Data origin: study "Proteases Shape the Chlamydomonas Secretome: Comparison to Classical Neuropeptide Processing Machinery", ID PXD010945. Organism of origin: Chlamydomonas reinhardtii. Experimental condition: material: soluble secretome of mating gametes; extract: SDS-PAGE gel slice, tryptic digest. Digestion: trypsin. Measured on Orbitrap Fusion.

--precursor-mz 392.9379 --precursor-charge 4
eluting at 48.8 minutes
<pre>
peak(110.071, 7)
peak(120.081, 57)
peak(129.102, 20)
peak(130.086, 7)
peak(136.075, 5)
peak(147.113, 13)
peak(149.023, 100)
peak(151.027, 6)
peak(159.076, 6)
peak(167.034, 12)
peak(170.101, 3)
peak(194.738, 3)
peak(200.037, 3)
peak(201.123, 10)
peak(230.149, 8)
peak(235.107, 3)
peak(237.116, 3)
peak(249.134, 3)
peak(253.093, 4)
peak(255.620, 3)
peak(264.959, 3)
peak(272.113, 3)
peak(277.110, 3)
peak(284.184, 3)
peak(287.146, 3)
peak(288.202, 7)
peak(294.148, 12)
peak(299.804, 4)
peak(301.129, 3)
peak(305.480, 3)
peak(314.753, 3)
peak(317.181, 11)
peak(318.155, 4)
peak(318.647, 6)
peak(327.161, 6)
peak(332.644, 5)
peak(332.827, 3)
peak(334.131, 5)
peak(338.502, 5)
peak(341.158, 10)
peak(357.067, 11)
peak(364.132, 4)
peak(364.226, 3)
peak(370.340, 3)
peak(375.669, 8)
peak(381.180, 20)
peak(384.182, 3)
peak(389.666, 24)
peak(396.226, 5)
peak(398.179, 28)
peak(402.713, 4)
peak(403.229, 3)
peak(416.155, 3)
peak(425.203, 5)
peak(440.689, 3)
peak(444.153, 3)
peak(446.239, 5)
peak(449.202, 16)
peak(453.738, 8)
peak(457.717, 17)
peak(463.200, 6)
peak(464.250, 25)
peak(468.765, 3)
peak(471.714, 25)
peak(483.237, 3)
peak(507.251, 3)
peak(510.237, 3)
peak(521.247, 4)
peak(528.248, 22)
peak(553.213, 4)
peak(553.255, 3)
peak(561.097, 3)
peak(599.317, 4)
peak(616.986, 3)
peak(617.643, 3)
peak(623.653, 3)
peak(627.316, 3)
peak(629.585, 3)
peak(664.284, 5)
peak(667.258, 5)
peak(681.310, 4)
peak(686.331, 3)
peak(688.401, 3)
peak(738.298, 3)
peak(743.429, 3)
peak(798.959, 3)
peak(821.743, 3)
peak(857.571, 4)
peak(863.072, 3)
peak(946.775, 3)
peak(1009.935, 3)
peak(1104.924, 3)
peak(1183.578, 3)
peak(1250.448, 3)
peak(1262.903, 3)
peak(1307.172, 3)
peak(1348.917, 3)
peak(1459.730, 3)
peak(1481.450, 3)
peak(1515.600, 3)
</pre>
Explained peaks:
mz,ion
110.07,immonium H
120.08,immonium F
129.10,y1-18
130.09,y1-17
136.08,immonium Y
147.11,y1
230.15,y2-64
249.13,b2-17
255.62,y4-18^2
294.15,y2
317.18,y3-64
332.64,b5-17^2
341.16,b5^2
381.18,y3
389.67,b6-17^2
398.18,b6^2
416.16,internal-HDY
463.20,b7-17^2
464.25,y4-64
471.71,b7^2
510.24,y4-18
521.25,b8^2
528.25,y4
553.21,internal-HDYH
627.32,y5
664.28,b5-17
681.31,b5
Likeliest peptide: KHDYHNFVFSM(ox)K (prob. 0.99)
Modifications: oxidation on M11; Chemical formula: C72H101N19O19S; Share of listed intensity explained: 45%; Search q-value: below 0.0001; Precursor neutral mass: 1567.722 Da; Residues the ladder does not order: K1-H5